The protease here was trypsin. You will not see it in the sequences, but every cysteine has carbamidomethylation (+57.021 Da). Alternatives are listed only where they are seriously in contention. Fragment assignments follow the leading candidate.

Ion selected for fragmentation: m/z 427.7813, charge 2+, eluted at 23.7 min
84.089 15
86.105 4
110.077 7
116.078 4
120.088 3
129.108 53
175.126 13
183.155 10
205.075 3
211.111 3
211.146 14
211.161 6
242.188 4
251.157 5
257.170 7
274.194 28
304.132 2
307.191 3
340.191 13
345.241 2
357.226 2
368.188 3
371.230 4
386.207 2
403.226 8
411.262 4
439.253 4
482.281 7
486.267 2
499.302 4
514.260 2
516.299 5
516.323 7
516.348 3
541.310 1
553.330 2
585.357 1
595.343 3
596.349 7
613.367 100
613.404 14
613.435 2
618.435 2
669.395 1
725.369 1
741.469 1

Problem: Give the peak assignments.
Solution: y2 at 274.194, y3 at 403.226, y4 at 516.323, y5 at 613.367, y5 2+ at 307.191, y6 at 741.469, y6 2+ at 371.230, b2 at 242.188, y3-NH3 at 386.207, y5-NH3 at 596.349, internal PLE at 340.191

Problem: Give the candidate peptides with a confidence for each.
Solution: LKPLEVR (probable, 90%)

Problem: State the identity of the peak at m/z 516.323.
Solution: mz=516.323; ion=y4; description=the last 4 residues (LEVR), charge 1+

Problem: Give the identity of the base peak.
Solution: For m/z 613.367, the assignment is y5: the last 5 residues (PLEVR), charge 1+.

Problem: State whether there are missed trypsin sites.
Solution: Zero missed sites.

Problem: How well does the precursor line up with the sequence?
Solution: Theory gives m/z 427.7765; the error is then +11.1 ppm.